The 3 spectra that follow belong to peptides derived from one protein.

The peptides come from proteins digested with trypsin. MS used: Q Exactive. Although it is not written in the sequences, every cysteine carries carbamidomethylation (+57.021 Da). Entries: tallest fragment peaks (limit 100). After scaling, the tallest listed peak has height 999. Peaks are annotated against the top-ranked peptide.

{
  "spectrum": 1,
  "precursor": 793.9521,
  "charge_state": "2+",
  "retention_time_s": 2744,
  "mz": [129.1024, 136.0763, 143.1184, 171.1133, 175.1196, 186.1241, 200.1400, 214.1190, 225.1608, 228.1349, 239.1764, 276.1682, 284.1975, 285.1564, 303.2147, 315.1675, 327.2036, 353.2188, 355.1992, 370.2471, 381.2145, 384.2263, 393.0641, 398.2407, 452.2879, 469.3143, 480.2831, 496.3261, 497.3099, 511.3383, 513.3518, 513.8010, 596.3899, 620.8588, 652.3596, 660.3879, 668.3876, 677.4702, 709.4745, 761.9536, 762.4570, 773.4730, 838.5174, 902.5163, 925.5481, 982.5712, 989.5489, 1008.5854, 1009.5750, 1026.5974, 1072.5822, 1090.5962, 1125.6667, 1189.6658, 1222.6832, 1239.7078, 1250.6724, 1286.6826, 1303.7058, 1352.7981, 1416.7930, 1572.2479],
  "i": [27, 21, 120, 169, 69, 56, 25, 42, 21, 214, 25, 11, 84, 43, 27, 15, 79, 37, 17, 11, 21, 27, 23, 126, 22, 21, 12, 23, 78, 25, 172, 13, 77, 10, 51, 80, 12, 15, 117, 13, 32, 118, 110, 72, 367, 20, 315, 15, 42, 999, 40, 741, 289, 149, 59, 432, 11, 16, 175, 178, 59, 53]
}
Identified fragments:
175.1196: y1 +R
303.2147: y2 +K
513.3518: y4 +PL
660.3879: y5 +M[Oxidation]
773.4730: y6 +I
902.5163: y7 +E
989.5489: y8 +S
1090.5962: y9 +T
1189.6658: y10 +V
1303.7058: y11 +N
652.3596: y11^2
1416.7930: y12 +I
171.1133: b2 +AV
284.1975: b3 +I
398.2407: b4 +N
497.3099: b5 +V
496.3261: y4-NH3
596.3899: y5-CH4SO
709.4745: y6-CH4SO
838.5174: y7-CH4SO
925.5481: y8-CH4SO
1026.5974: y9-CH4SO
1072.5822: y9-H2O
1125.6667: y10-CH4SO
1239.7078: y11-CH4SO
1286.6826: y11-NH3
1352.7981: y12-CH4SO
381.2145: b4-NH3
480.2831: b5-NH3
143.1184: a2
370.2471: a4
469.3143: a5
761.9536: precursor-CH4SO^2
186.1241: int NV-CO
200.1400: int IN-CO
214.1190: int NV
228.1349: int IN
315.1675: int NVT
327.2036: int VIN
ID: AVINVTSEIM[Oxidation]PLKR
Certainty: 99%

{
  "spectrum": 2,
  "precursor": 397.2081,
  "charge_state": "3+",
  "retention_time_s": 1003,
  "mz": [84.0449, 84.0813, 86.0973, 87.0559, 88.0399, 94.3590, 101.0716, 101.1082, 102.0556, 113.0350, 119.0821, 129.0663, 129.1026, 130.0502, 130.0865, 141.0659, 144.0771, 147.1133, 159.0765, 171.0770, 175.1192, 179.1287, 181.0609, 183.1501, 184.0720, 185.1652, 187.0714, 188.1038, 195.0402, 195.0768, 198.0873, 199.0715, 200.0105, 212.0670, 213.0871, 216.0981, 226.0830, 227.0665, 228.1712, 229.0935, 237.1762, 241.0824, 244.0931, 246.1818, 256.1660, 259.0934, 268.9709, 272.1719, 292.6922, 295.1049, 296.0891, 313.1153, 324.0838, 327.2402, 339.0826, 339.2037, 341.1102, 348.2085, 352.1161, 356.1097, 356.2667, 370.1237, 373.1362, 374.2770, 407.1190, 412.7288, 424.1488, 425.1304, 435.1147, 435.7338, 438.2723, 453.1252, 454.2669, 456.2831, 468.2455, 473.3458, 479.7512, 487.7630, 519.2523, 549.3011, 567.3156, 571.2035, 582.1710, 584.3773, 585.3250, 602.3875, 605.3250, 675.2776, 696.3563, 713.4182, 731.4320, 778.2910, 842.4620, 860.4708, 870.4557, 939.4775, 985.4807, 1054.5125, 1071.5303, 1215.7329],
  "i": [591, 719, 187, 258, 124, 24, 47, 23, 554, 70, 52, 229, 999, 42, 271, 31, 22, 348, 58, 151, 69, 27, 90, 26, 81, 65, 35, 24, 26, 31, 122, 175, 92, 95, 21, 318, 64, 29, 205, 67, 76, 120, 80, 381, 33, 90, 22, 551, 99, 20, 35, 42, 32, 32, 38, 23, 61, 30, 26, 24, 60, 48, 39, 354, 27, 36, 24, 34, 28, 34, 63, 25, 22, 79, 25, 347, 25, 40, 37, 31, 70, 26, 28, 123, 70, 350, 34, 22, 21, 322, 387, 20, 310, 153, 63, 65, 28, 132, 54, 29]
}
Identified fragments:
147.1133: y1 +K
246.1818: y2 +V
374.2770: y3 +K
473.3458: y4 +V
237.1762: y4^2
602.3875: y5 +E
731.4320: y6 +E
860.4708: y7 +E
487.7630: y8^2 +N
216.0981: b2 +TN
129.1026: y1-H2O
130.0865: y1-NH3
228.1712: y2-H2O
356.2667: y3-H2O
179.1287: y3-NH3^2
584.3773: y5-H2O
292.6922: y5-H2O^2
713.4182: y6-H2O
842.4620: y7-H2O
1071.5303: y9-NH3
198.0873: b2-H2O
199.0715: b2-NH3
313.1153: b3-NH3
571.2035: b5-NH3
188.1038: a2
327.2402: int VKV
373.1362: int NEE
456.2831: int EVKV
84.0449: immonium E-H2O
84.0813: immonium K-NH3
87.0559: immonium N
101.1082: immonium K
102.0556: immonium E
ID: TNNEEEVKVK
Certainty: 99%

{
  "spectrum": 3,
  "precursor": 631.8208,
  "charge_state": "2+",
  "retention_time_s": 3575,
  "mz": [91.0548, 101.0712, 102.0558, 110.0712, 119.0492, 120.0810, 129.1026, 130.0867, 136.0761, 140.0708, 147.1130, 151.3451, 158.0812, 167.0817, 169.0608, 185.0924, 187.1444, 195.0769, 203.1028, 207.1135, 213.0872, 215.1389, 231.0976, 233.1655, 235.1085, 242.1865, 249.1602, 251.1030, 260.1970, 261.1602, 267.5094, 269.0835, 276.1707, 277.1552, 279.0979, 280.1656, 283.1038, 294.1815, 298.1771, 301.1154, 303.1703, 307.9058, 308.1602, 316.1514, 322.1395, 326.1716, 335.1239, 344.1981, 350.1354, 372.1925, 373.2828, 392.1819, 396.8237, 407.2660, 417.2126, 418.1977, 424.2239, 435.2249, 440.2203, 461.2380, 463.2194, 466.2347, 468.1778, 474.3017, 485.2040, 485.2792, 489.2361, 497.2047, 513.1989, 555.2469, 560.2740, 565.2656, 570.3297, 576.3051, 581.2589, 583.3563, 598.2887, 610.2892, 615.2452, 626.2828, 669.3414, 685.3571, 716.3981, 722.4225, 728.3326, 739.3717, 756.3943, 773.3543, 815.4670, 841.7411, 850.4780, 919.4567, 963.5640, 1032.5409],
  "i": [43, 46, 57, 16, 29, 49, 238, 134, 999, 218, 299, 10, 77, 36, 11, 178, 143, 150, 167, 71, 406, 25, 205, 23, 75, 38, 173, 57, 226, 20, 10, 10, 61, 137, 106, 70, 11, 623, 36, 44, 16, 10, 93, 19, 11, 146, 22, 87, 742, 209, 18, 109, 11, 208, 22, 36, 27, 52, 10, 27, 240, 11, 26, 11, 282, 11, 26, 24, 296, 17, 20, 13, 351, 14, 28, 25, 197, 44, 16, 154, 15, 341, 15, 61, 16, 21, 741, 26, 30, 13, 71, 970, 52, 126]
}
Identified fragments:
147.1130: y1 +K
294.1815: y2 +F
407.2660: y3 +I
570.3297: y4 +Y
685.3571: y5 +D
756.3943: y6 +A
919.4567: y7 +Y
1032.5409: y8 +I
231.0976: b2 +ET
129.1026: y1-H2O
130.0867: y1-NH3
276.1707: y2-H2O
277.1552: y2-NH3
739.3717: y6-NH3
213.0872: b2-H2O
326.1716: b3-H2O
489.2361: b4-H2O
560.2740: b5-H2O
102.0558: a1
203.1028: a2
187.1444: int TI-CO
207.1135: int YA-CO
215.1389: int TI
233.1655: int IF-CO
235.1085: int YA
251.1030: int DY-CO
261.1602: int IF
279.0979: int DY
350.1354: int YAD
392.1819: int DYI
424.2239: int YIF
463.2194: int IYAD
513.1989: int YADY
120.0810: immonium F
136.0761: immonium Y
ID: ETIYADYIFK
Certainty: 99%

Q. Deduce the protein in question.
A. Arginine deiminase (arcA, A0AAE6IX00, Treponema phagedenis).

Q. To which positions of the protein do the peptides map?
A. AVINVTSEIMPLKR (2-15), ETIYADYIFK (184-193), TNNEEEVKVK (302-311).

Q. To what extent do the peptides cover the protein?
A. 34 of its 407 residues (8%).